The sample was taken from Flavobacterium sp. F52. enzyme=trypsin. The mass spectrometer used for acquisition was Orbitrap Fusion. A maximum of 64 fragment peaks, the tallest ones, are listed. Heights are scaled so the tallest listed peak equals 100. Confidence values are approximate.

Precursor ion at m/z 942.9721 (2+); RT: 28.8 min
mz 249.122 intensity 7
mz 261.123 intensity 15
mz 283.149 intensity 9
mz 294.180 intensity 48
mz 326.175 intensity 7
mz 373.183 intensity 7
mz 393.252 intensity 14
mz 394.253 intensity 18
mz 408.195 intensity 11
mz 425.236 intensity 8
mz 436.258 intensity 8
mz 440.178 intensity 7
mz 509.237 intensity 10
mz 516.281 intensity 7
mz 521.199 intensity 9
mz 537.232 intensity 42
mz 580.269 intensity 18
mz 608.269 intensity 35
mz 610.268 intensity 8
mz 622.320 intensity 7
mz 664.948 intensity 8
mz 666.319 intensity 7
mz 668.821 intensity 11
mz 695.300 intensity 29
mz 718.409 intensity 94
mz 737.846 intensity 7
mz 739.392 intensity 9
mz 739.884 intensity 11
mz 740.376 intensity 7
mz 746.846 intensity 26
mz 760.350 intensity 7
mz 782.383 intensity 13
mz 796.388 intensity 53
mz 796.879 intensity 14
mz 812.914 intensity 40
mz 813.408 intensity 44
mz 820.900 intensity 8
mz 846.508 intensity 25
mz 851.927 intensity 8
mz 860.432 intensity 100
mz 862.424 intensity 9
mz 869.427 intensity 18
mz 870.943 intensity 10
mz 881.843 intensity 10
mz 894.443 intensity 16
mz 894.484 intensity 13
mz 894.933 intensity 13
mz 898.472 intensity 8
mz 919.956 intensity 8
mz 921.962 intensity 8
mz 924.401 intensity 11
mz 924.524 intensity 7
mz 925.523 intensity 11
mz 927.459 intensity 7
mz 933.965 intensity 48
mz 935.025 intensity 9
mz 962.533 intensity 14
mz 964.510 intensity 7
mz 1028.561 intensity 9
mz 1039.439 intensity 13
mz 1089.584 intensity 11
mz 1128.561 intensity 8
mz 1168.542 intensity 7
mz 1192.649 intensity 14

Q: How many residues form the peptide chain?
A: 17 amino acid residues.

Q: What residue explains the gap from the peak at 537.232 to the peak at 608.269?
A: Taking the difference yields 71.037, in agreement with alanine (A), residue mass 71.037.

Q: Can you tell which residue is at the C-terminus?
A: Residue: phenylalanine (F).

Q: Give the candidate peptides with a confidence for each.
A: {"PYFEASTGADKPVEVKF": 0.99}

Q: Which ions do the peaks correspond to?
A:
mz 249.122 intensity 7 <n/a>
mz 261.123 intensity 15 <b2>
mz 283.149 intensity 9 <n/a>
mz 294.180 intensity 48 <y2>
mz 326.175 intensity 7 <n/a>
mz 373.183 intensity 7 <n/a>
mz 393.252 intensity 14 <y3>
mz 394.253 intensity 18 <n/a>
mz 408.195 intensity 11 <b3>
mz 425.236 intensity 8 <int(PVEV)>
mz 436.258 intensity 8 <n/a>
mz 440.178 intensity 7 <int(YFE)>
mz 509.237 intensity 10 <a4>
mz 516.281 intensity 7 <n/a>
mz 521.199 intensity 9 <n/a>
mz 537.232 intensity 42 <b4>
mz 580.269 intensity 18 <n/a>
mz 608.269 intensity 35 <b5>
mz 610.268 intensity 8 <n/a>
mz 622.320 intensity 7 <n/a>
mz 664.948 intensity 8 <n/a>
mz 666.319 intensity 7 <n/a>
mz 668.821 intensity 11 <n/a>
mz 695.300 intensity 29 <b6>
mz 718.409 intensity 94 <y6>
mz 737.846 intensity 7 <b14-18^2>
mz 739.392 intensity 9 <y14^2>
mz 739.884 intensity 11 <n/a>
mz 740.376 intensity 7 <n/a>
mz 746.846 intensity 26 <b14^2>
mz 760.350 intensity 7 <n/a>
mz 782.383 intensity 13 <n/a>
mz 796.388 intensity 53 <b15^2>
mz 796.879 intensity 14 <n/a>
mz 812.914 intensity 40 <y15^2>
mz 813.408 intensity 44 <n/a>
mz 820.900 intensity 8 <n/a>
mz 846.508 intensity 25 <y7>
mz 851.927 intensity 8 <b16-17^2>
mz 860.432 intensity 100 <b16^2>
mz 862.424 intensity 9 <n/a>
mz 869.427 intensity 18 <n/a>
mz 870.943 intensity 10 <n/a>
mz 881.843 intensity 10 <n/a>
mz 894.443 intensity 16 <y16^2>
mz 894.484 intensity 13 <n/a>
mz 894.933 intensity 13 <n/a>
mz 898.472 intensity 8 <n/a>
mz 919.956 intensity 8 <n/a>
mz 921.962 intensity 8 <n/a>
mz 924.401 intensity 11 <b9>
mz 924.524 intensity 7 <n/a>
mz 925.523 intensity 11 <n/a>
mz 927.459 intensity 7 <n/a>
mz 933.965 intensity 48 <precursor-18^2>
mz 935.025 intensity 9 <n/a>
mz 962.533 intensity 14 <n/a>
mz 964.510 intensity 7 <n/a>
mz 1028.561 intensity 9 <n/a>
mz 1039.439 intensity 13 <b10>
mz 1089.584 intensity 11 <y10>
mz 1128.561 intensity 8 <n/a>
mz 1168.542 intensity 7 <n/a>
mz 1192.649 intensity 14 <n/a>

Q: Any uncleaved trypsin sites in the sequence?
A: 1, C-terminal to K16.

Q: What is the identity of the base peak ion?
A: You are looking at b16^2 at m/z 860.432, which corresponds to the first 16 residues (PYFEASTGADKPVEVK), charge 2+.

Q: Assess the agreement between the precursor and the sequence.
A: Theory gives m/z 942.9725; the error is then -0.5 ppm.